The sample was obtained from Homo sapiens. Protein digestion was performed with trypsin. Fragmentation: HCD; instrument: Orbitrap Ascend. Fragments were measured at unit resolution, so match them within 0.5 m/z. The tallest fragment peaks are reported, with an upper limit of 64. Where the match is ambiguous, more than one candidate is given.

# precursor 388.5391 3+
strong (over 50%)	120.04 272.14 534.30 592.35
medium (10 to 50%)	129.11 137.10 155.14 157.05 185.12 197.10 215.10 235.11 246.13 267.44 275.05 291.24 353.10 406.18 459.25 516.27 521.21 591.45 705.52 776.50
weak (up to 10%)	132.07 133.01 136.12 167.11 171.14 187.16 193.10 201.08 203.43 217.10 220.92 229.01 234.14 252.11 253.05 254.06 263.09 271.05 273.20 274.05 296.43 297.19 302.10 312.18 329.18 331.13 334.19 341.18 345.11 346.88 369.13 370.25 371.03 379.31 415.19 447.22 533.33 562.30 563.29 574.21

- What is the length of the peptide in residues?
  It has 10 residues.

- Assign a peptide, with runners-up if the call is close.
  NC(cam)LALADDK(+8)K(+8) (99%)

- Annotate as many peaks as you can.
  [(155.14, "y1"), (291.24, "y2"), (406.18, "y3"), (521.21, "y4"), (592.35, "y5"), (705.52, "y6"), (353.10, "y6++"), (776.50, "y7"), (275.05, "b2"), (459.25, "b4"), (137.10, "y1-H2O"), (516.27, "y9-H2O++")]

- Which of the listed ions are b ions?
  b2 and b4.